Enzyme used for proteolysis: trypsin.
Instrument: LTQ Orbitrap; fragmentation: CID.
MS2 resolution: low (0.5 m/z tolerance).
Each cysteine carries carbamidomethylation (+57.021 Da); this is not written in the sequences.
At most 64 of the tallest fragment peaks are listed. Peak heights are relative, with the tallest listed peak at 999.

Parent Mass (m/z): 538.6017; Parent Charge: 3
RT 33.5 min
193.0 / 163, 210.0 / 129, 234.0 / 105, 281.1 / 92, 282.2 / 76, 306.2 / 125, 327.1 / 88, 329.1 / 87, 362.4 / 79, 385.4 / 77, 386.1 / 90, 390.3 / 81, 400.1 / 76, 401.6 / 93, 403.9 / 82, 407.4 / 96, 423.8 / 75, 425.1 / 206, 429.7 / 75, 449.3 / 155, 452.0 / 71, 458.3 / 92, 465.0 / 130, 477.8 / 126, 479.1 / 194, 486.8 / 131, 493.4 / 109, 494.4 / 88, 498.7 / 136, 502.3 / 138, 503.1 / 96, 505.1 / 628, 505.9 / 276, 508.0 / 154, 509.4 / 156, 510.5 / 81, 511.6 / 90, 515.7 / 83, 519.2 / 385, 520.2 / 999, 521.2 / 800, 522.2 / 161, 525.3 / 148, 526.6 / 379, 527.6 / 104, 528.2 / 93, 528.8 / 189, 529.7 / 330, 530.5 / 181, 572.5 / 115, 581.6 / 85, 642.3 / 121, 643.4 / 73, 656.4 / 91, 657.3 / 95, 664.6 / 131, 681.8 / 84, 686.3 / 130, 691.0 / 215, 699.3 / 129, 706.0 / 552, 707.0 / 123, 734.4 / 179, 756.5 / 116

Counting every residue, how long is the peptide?
16 amino acid residues.

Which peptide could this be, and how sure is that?
KVTAELGGGDSM(ox)FASK - confident

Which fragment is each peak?
234.0: y2+, 329.1: b3+, 400.1: b4+, 407.4: b9++, 429.7: y8++, 458.3: y9++, 465.0: b10++, 486.8: y10++, 642.3: b6+, 686.3: y6+, 691.0: b14++, 699.3: b7+, 734.4: b15++ or y15-H2O++, 756.5: b8+

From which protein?
Glycerol kinase, glycosomal (GK, Q9NJP9), residues 115 to 130.

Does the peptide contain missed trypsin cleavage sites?
1, after K1.

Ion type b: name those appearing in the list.
b3, b4, b6, b7, b8, b9, b10 and b14.

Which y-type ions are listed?
y2, y6, y8, y9 and y10.